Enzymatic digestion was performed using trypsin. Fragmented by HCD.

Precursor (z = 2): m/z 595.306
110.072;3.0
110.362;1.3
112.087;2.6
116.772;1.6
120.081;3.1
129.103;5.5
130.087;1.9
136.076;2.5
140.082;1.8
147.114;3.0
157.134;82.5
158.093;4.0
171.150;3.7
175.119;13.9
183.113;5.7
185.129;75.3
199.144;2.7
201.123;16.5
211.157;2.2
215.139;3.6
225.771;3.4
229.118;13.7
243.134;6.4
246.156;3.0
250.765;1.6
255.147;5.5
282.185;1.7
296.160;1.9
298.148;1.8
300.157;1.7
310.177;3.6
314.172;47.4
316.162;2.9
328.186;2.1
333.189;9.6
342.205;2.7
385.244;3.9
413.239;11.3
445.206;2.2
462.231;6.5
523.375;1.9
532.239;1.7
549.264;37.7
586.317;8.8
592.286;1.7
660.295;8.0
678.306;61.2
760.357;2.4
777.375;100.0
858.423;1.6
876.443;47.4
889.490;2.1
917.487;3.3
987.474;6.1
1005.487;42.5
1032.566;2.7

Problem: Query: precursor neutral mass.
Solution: 1188.597 Da, from (m/z − 1.00728) × 2.

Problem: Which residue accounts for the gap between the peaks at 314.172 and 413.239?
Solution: With a residue mass of 99.068, valine (V) matches the gap of 99.067.

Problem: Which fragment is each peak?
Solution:
mz,ion
175.119,y1 +R
246.156,y2 +A
333.189,y3 +S
462.231,y4 +E
549.264,y5 +S
678.306,y6 +E
777.375,y7 +V
876.443,y8 +V
1005.487,y9 +E
185.129,b2 +AL
314.172,b3 +E
413.239,b4 +V
158.093,y1-NH3
316.162,y3-NH3
445.206,y4-NH3
532.239,y5-NH3
660.295,y6-H2O
987.474,y9-H2O
296.160,b3-H2O
157.134,a2
385.244,a4
171.150,internal VV-CO
199.144,internal VV
201.123,internal EV-CO
215.139,internal LE-CO
229.118,internal EV
243.134,internal LE
310.177,internal EVV-H2O
328.186,internal EVV
342.205,internal LEV
112.087,Imm-R-NH3

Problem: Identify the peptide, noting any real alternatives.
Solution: ALEVVESESAR
Reliability: almost certain

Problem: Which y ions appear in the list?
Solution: y1, y2, y3, y4, y5, y6, y7, y8 and y9.

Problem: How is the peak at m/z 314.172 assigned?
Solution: The peak at m/z 314.172 is assigned to b3, which represents the first 3 residues (ALE), charge 1+.